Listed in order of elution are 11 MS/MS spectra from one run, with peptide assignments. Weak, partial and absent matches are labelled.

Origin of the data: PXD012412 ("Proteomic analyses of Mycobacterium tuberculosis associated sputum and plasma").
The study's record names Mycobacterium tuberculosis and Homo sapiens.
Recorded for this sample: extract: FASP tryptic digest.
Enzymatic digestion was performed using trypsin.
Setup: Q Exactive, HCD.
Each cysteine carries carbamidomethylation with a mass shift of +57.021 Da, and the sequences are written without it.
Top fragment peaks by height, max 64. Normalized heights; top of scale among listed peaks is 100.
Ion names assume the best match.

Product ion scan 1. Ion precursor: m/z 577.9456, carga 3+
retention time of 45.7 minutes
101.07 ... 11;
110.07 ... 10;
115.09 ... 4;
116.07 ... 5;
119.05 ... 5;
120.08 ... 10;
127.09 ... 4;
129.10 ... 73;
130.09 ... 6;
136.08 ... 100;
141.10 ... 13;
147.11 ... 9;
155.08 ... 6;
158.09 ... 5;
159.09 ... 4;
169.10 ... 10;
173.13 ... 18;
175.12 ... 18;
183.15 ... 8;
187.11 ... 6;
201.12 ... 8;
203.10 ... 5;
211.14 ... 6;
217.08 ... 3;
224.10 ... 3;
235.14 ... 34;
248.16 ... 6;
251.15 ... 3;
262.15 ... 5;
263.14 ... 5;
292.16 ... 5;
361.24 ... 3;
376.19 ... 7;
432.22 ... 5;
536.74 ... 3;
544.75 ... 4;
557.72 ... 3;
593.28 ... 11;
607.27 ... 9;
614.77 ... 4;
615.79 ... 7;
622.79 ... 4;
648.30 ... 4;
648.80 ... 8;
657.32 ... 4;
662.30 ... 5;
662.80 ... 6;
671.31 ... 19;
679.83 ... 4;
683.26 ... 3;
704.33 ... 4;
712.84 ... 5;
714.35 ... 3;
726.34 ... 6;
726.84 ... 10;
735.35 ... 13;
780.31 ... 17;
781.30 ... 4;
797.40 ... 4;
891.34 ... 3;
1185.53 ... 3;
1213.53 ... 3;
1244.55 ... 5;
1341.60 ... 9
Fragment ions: 175.12 [y1], 544.75 [y11²⁺], 593.28 [y12²⁺], 657.32 [y14²⁺], 735.35 [y15²⁺], 1213.53 [b13], 607.27 [b13²⁺], 158.09 [y1-NH3], 648.30 [y14-H2O²⁺], 648.80 [y14-NH3²⁺], 726.34 [y15-H2O²⁺], 726.84 [y15-NH3²⁺], 1185.53 [a13]
Top candidate: MERAGPAGEEGGAREGR picked at isotope +2
ID confidence: long shot, 35%

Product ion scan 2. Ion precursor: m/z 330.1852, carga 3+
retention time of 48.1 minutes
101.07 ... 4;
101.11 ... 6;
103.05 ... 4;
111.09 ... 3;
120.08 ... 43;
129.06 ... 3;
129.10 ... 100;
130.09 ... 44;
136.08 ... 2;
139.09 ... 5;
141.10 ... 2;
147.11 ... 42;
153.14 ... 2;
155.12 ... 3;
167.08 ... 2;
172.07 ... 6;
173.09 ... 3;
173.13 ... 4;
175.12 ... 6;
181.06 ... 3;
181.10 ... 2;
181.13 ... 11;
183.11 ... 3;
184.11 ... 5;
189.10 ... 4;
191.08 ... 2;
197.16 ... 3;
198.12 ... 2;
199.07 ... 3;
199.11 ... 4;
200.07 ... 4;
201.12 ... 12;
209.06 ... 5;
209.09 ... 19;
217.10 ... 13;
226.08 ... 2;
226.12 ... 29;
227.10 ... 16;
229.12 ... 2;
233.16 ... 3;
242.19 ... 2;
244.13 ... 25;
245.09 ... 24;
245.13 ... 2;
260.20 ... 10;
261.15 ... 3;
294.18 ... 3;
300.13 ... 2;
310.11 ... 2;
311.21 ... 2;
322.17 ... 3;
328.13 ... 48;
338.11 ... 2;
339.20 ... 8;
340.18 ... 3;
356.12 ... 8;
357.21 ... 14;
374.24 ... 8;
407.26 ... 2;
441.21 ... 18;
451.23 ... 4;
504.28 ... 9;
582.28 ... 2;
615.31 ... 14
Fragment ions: 147.11 [y1], 260.20 [y2], 407.26 [y3], 504.28 [y4], 244.13 [b2], 357.21 [b3], 582.28 [b5], 129.10 [y1-H2O], 130.09 [y1-NH3], 242.19 [y2-H2O], 615.31 [y5-NH3], 226.12 [b2-H2O], 227.10 [b2-NH3], 339.20 [b3-H2O], 340.18 [b3-NH3], 101.11 [a1], 201.12 [int DL-CO], 217.10 [int N[Ammonia-loss]F-CO], 229.12 [int DL], 245.09 [int N[Ammonia-loss]F], 101.07 [Q immonium], 120.08 [F immonium]
Top candidate: KDLQN[Ammonia-loss]FLK
ID confidence: toss-up, 50%
Could also be: KDLQ[Ammonia-loss]NFLK - long shot, 25%
Localization is not certain.

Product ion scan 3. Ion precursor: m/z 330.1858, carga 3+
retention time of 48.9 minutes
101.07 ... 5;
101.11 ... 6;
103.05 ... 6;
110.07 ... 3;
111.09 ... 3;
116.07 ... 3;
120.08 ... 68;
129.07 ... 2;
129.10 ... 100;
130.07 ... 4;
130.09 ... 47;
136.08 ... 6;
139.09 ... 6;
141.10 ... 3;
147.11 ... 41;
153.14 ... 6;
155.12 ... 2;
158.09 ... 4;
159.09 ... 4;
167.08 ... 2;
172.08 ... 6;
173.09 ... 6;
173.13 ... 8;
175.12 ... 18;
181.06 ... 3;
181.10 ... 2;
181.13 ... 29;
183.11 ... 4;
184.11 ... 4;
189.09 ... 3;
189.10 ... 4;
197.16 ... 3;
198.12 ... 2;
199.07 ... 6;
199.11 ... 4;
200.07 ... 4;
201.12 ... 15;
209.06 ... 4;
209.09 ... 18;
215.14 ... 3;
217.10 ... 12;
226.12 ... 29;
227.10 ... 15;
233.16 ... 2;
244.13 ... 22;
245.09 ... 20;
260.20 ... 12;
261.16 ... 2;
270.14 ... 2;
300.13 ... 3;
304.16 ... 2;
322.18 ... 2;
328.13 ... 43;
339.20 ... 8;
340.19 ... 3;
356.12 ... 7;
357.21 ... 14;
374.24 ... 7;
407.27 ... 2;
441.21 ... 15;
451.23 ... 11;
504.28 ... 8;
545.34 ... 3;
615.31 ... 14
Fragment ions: 147.11 [y1], 260.20 [y2], 407.27 [y3], 504.28 [y4], 244.13 [b2], 357.21 [b3], 129.10 [y1-H2O], 130.09 [y1-NH3], 615.31 [y5-NH3], 226.12 [b2-H2O], 227.10 [b2-NH3], 339.20 [b3-H2O], 340.19 [b3-NH3], 101.11 [a1], 101.07 [Q immonium], 120.08 [F immonium]
Top candidate: KDLQN[Ammonia-loss]FLK
ID confidence: toss-up, 45%
Could also be: KDLQ[Ammonia-loss]NFLK - long shot, 30%
Localization is not certain.

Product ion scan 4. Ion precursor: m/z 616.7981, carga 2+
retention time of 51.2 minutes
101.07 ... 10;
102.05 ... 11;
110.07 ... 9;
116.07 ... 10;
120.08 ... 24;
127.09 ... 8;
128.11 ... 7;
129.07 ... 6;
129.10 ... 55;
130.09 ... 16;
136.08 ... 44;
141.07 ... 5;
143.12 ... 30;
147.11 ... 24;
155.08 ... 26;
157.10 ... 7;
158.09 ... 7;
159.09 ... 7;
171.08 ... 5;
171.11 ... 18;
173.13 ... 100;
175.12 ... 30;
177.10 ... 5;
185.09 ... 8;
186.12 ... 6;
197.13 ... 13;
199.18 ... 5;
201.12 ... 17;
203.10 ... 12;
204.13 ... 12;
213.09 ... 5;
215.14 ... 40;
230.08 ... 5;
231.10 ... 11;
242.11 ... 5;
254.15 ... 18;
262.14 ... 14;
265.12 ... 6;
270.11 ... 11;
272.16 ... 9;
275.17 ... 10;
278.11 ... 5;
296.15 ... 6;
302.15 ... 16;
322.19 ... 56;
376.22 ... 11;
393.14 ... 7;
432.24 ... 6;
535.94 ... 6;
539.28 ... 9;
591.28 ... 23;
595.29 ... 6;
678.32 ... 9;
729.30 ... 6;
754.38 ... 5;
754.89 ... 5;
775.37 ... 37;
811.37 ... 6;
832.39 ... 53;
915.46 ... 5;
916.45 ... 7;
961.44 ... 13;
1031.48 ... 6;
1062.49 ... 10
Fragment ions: 175.12 [y1], 322.19 [y2], 591.28 [y5], 678.32 [y6], 775.37 [y7], 832.39 [y8], 961.44 [y9], 171.11 [b2], 272.16 [b3], 158.09 [y1-NH3], 254.15 [b3-H2O], 143.12 [a2], 242.11 [int GPS], 270.11 [int PGD], 102.05 [E immonium], 120.08 [F immonium]
Top candidate: GLTEGPSPGDFR
ID confidence: near certain, 99%
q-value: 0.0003

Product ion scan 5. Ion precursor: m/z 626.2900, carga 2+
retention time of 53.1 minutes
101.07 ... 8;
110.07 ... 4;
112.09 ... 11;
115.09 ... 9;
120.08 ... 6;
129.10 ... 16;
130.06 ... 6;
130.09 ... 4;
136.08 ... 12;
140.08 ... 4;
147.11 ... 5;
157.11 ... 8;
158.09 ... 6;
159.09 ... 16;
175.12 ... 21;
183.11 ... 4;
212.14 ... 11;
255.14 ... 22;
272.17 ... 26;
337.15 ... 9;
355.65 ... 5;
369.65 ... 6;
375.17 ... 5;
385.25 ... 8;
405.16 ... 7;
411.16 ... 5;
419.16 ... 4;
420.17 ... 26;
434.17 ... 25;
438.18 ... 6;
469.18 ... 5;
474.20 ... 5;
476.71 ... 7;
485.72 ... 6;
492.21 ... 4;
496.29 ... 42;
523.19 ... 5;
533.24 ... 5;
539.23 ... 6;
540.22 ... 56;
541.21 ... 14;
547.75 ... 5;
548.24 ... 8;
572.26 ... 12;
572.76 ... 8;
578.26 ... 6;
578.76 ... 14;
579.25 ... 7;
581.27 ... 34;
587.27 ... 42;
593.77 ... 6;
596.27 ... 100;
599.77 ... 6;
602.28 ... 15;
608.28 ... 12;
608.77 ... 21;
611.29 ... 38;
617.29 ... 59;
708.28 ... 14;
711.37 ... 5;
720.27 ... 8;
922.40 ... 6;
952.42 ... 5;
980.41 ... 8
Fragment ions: 175.12 [y1], 272.17 [y2], 385.25 [y3], 952.42 [y8], 476.71 [y8²⁺], 980.41 [b8], 157.11 [y1-H2O], 158.09 [y1-NH3], 255.14 [y2-NH3], 375.17 [y6-H2O²⁺], 617.29 [parent-H2O²⁺], 101.07 [Q immonium], 112.09 [R-NH3 immonium], 159.09 [W immonium]
Top candidate: WLQGSQELPR plus a calcium ion in place of two protons (+37.947 Da), site not determined
ID confidence: long shot, 35%

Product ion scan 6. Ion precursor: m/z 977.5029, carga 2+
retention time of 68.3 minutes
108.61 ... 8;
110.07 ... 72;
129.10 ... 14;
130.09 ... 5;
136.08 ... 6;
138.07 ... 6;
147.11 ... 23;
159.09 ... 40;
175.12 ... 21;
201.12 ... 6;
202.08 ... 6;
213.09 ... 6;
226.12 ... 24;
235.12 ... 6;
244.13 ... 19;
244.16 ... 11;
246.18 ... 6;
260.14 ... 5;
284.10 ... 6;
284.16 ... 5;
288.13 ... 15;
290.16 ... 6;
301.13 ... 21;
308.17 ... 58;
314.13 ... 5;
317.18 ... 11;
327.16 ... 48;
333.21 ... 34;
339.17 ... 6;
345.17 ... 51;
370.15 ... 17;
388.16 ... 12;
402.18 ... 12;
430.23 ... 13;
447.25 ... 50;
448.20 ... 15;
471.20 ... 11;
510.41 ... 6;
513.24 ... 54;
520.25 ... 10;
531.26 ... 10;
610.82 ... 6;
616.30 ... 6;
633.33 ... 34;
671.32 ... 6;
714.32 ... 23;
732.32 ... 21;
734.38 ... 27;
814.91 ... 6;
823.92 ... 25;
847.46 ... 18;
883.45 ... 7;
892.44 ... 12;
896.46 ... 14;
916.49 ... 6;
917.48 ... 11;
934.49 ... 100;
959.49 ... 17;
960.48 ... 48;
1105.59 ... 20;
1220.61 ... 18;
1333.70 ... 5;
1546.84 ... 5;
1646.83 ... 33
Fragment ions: 175.12 [y1], 1105.59 [y9], 1220.61 [y10], 610.82 [y10²⁺], 1333.70 [y11], 1646.83 [y14], 823.92 [y14²⁺], 892.44 [y15²⁺], 308.17 [b3], 520.25 [b5], 734.38 [b7], 814.91 [y14-H2O²⁺], 883.45 [y15-H2O²⁺], 290.16 [b3-H2O], 314.13 [int PDT], 110.07 [H immonium]
Top candidate: LGHPDTLN[Deamidated]QGEFKELVR
ID confidence: very likely, 85%
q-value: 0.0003

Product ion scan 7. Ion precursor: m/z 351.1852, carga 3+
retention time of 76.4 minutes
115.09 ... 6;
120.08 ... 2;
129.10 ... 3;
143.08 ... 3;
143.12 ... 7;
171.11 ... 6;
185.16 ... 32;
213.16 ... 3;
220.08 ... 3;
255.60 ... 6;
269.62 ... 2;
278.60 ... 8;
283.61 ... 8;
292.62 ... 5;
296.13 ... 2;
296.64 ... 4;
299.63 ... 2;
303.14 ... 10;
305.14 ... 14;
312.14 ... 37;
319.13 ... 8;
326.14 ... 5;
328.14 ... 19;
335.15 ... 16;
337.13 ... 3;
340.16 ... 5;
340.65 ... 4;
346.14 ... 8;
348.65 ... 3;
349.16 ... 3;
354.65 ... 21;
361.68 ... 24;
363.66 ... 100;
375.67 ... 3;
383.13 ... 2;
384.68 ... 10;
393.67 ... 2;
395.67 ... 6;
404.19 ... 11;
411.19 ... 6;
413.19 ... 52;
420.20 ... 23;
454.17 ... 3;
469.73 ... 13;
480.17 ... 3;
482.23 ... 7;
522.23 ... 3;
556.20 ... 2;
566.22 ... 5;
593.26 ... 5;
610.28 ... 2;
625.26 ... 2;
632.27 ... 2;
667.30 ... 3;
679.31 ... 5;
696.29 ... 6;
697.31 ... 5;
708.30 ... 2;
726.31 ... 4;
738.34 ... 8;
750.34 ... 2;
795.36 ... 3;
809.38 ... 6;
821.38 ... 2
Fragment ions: -
Top candidate: no reliable match

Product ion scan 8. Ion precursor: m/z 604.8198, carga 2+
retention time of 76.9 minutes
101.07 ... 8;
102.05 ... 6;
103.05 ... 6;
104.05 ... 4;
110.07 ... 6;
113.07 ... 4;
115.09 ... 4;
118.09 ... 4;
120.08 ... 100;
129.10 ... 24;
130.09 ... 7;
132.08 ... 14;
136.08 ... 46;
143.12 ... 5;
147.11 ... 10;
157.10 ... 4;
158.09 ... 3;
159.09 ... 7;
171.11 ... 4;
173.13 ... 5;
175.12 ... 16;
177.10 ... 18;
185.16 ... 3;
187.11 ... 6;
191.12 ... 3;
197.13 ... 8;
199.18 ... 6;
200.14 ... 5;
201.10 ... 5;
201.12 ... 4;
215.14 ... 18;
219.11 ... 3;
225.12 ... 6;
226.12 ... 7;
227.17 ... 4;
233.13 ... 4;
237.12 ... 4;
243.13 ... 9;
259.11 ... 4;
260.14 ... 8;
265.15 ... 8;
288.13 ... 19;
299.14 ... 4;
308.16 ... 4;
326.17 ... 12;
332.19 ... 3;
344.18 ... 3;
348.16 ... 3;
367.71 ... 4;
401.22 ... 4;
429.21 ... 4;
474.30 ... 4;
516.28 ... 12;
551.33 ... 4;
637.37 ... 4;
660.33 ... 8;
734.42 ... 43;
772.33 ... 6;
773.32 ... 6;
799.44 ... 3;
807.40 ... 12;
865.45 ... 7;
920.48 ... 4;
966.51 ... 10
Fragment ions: 175.12 [y1], 474.30 [y4], 637.37 [y5], 734.42 [y6], 367.71 [y6²⁺], 865.45 [y7], 966.51 [y8], 243.13 [b2], 344.18 [b3], 158.09 [y1-NH3], 225.12 [b2-H2O], 326.17 [b3-H2O], 102.05 [a1], 215.14 [a2], 348.16 [int PYS], 104.05 [M immonium], 136.08 [Y immonium]
Top candidate: ELTMPYSVIR
ID confidence: near certain, 99%
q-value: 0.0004

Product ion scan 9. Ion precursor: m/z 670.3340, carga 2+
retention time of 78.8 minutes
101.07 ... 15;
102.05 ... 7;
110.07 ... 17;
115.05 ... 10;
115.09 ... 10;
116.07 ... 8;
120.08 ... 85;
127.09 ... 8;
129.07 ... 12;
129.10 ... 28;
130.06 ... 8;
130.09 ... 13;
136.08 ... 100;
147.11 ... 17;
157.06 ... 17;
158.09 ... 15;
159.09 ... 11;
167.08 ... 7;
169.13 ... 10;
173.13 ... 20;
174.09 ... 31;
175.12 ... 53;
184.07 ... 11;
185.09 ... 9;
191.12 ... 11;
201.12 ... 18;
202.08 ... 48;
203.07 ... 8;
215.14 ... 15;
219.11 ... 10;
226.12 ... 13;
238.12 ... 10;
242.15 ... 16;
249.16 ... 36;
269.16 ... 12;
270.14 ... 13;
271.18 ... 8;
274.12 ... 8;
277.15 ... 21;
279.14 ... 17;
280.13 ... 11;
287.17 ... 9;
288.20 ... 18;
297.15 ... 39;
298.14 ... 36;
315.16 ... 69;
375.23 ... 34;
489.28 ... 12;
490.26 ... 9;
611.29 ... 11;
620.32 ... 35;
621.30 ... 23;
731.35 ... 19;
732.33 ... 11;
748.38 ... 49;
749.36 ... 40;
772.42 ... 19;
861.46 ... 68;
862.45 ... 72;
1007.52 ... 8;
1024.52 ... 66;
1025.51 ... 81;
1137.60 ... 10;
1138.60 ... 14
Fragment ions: 147.11 [y1], 621.30 [y5], 749.36 [y6], 1137.60 [y9], 202.08 [b2], 315.16 [b3], 129.10 [y1-H2O], 130.09 [y1-NH3], 732.33 [y6-NH3], 184.07 [b2-H2O], 297.15 [b3-H2O], 298.14 [b3-NH3], 174.09 [a2], 287.17 [a3], 101.07 [Q immonium], 120.08 [F immonium], 1138.60 [y9 isotope]
Top candidate: NSLFQQGM[Oxidation]RNK picked at isotope +1
ID confidence: near certain, 99%
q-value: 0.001

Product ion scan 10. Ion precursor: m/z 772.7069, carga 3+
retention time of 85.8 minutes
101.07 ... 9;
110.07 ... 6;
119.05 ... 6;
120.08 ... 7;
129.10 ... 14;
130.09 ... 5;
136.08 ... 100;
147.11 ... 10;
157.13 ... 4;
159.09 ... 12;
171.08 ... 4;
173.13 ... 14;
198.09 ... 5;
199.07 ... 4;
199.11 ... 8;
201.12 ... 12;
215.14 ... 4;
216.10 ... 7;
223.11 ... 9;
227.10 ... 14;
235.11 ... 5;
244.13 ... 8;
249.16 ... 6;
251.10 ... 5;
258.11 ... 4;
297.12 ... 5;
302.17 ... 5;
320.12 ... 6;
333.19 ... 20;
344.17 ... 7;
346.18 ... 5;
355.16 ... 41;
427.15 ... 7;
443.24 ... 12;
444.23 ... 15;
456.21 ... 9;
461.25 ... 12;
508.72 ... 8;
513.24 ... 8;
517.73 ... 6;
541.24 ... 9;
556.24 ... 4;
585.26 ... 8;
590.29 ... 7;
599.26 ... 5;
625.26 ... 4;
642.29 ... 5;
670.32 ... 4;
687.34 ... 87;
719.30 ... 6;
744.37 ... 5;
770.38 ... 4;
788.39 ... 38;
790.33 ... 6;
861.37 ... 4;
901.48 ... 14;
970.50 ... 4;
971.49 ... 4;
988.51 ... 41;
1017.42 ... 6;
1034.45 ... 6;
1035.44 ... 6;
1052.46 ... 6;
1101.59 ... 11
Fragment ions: 147.11 [y1], 333.19 [y2], 461.25 [y3], 590.29 [y4], 687.34 [y5], 344.17 [y5²⁺], 788.39 [y6], 901.48 [y7], 988.51 [y8], 1101.59 [y9], 216.10 [b2], 1052.46 [b10], 129.10 [y1-H2O], 130.09 [y1-NH3], 443.24 [y3-H2O], 444.23 [y3-NH3], 670.32 [y5-NH3], 770.38 [y6-H2O], 970.50 [y8-H2O], 198.09 [b2-H2O], 199.07 [b2-NH3], 427.15 [b4-H2O], 556.24 [b5-NH3], 719.30 [b6-NH3], 790.33 [b7-NH3], 861.37 [b8-NH3], 1034.45 [b10-H2O], 1035.44 [b10-NH3], 517.73 [b10-H2O²⁺], 599.26 [b11-H2O²⁺], 101.07 [a1], 173.13 [int LS-CO], 199.11 [int TP], 201.12 [int LS], 215.14 [int LT], 223.11 [int SY-CO], 227.10 [int PE], 235.11 [int YA], 244.13 [int N[Deamidated]K], 251.10 [int SY], 258.11 [int EQ], 302.17 [int SLT], 355.16 [int PEQ], 456.21 [int TPEQ], 541.24 [int PEQW], 136.08 [Y immonium], 159.09 [W immonium]
Top candidate: QSNN[Deamidated]KYAASSYLSLTPEQWK
ID confidence: toss-up, 50%
Could also be: QSN[Deamidated]NKYAASSYLSLTPEQWK - toss-up, 45%
Localization is not certain.

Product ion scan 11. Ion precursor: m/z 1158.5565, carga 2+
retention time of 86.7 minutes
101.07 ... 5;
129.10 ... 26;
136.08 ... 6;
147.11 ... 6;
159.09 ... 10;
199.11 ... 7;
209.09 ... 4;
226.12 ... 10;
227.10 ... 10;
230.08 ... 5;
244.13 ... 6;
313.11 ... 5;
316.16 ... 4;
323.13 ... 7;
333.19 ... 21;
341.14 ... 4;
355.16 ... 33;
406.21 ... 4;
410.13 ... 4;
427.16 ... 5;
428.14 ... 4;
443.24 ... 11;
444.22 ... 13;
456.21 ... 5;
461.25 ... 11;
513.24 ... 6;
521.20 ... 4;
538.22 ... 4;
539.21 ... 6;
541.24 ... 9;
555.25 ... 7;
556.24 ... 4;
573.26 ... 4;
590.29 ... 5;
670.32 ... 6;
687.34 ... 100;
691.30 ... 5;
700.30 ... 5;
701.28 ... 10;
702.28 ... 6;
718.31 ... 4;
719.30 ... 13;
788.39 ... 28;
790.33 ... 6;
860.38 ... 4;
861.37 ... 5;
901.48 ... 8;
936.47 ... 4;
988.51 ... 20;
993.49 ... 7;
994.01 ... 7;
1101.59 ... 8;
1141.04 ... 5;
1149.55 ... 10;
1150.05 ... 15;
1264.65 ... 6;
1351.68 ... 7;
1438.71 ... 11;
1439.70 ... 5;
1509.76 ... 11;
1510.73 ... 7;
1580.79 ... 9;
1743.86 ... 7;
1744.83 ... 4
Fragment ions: 147.11 [y1], 333.19 [y2], 461.25 [y3], 590.29 [y4], 687.34 [y5], 788.39 [y6], 901.48 [y7], 988.51 [y8], 1101.59 [y9], 1264.65 [y10], 1351.68 [y11], 1438.71 [y12], 1509.76 [y13], 1580.79 [y14], 1743.86 [y15], 936.47 [y16²⁺], 993.49 [y17²⁺], 573.26 [b5], 129.10 [y1-H2O], 316.16 [y2-NH3], 443.24 [y3-H2O], 444.22 [y3-NH3], 670.32 [y5-NH3], 313.11 [b3-H2O], 427.16 [b4-H2O], 428.14 [b4-NH3], 555.25 [b5-H2O], 556.24 [b5-NH3], 718.31 [b6-H2O], 719.30 [b6-NH3], 790.33 [b7-NH3], 860.38 [b8-H2O], 861.37 [b8-NH3], 1510.73 [b14-H2O], 101.07 [a1], 1149.55 [parent-H2O²⁺], 1150.05 [parent-NH3²⁺], 199.11 [int TP], 209.09 [int PE-H2O], 227.10 [int PE], 230.08 [int N[Deamidated]N], 355.16 [int PEQ], 406.21 [int NKY], 456.21 [int TPEQ], 541.24 [int PEQW], 136.08 [Y immonium], 159.09 [W immonium]
Top candidate: QSN[Deamidated]NKYAASSYLSLTPEQWK
ID confidence: likely, 75%
Could also be: QSNN[Deamidated]KYAASSYLSLTPEQWK - long shot, 15%
Localization is not certain.